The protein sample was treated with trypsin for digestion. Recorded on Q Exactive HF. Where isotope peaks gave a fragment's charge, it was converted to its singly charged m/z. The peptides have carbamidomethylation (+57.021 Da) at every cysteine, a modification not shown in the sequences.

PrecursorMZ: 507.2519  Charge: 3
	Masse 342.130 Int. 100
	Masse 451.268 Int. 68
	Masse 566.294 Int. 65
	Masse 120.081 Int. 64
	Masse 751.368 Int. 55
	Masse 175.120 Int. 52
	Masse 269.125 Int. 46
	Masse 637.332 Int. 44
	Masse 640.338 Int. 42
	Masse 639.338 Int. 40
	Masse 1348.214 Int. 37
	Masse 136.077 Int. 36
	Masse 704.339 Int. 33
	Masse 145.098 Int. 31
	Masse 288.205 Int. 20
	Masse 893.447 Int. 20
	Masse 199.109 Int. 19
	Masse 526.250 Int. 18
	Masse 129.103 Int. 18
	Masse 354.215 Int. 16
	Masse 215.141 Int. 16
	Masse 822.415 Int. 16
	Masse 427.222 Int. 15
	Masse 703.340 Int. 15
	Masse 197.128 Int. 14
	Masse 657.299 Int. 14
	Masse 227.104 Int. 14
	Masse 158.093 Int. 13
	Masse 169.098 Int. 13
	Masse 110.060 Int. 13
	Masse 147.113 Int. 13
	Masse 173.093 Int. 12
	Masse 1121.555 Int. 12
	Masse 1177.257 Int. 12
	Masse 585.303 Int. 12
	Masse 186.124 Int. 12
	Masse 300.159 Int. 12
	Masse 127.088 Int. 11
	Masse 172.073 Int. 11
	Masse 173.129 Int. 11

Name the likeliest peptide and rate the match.
  ATPEDLAANADYIR (near certain, 99%)

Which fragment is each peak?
{"y1": 175.120, "y2": 288.205, "y3": 451.268, "y4": 566.294, "y5": 637.332, "y6": 751.368, "y7": 822.415, "y8": 893.447, "y10": 1121.555, "b2": 173.093, "y1-17": 158.093, "a2": 145.098, "internal-TP": 199.109, "internal-PE": 227.104, "internal-DLA": 300.159, "internal-PED": 342.130, "internal-PEDLA": 526.250, "imm Y": 136.077}

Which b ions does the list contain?
b2.

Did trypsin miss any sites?
Missed sites: 0.